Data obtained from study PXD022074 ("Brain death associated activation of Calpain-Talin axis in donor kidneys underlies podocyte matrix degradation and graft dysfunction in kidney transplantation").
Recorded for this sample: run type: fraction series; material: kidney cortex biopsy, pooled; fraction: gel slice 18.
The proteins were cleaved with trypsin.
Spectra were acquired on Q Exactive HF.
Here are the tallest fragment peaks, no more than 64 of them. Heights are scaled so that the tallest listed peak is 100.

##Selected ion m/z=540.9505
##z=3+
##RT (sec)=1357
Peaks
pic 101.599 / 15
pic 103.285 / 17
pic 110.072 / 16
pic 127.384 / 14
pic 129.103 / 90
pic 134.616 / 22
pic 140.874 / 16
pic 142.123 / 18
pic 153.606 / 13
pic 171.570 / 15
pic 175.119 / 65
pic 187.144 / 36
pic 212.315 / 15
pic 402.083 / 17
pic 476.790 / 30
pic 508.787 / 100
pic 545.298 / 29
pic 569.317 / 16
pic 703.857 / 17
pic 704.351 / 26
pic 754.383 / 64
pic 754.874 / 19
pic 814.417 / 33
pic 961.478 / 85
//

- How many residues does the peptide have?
  Number of residues: 14.

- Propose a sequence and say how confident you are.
  LTDTTKFTGSHKER
Posterior probability: 0.99

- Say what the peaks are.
  - imm(H), 110.07
- y1+, 175.12
- a2+, 187.14
- y9++, 545.30
- y4+, 569.32
- y12++, 703.86
- y13++, 754.38
- y7+, 814.42
- y8+, 961.48

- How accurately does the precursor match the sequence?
  Error in ppm: +1.8 (calculated m/z 540.9495).

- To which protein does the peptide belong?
  Tubulin polymerization-promoting protein (TPPP, O94811), residues 166 to 179.